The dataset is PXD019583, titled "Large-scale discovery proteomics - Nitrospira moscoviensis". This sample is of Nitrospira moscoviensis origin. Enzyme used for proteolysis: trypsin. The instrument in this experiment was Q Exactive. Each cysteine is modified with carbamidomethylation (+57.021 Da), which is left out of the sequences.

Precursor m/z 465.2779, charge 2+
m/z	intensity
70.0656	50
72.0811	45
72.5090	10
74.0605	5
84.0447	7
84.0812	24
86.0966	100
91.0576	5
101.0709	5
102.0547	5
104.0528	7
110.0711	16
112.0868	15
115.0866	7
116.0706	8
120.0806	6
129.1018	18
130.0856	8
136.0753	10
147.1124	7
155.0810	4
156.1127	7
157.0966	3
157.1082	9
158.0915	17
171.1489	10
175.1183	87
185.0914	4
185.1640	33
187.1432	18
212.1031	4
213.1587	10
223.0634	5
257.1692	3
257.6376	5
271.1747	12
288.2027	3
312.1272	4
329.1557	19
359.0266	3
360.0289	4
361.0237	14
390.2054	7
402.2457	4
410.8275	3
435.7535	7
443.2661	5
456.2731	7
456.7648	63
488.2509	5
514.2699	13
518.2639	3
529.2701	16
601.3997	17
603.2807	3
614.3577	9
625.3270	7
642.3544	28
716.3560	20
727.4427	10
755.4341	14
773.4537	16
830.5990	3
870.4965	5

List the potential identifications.
RGDTVLLR 99%

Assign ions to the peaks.
72.0811 → imm(V)
74.0605 → imm(T)
86.0966 → imm(L/I)
112.0868 → imm(R-NH3)
157.1082 → y1-H2O
158.0915 → y1-NH3
175.1183 → y1
185.1640 → internal VL-CO
213.1587 → internal VL
271.1747 → y2-NH3
288.2027 → y2
312.1272 → b3-NH3
329.1557 → b3
456.2731 → precursor-H2O++
456.7648 → precursor-NH3++
529.2701 → b5
601.3997 → y5
614.3577 → a6
625.3270 → b6-NH3
642.3544 → b6
727.4427 → a7
755.4341 → b7
773.4537 → y7

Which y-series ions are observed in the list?
y1, y2, y5 and y7.

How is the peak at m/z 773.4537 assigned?
The signal at m/z 773.4537 is annotated y7: the last 7 residues (GDTVLLR), charge 1+.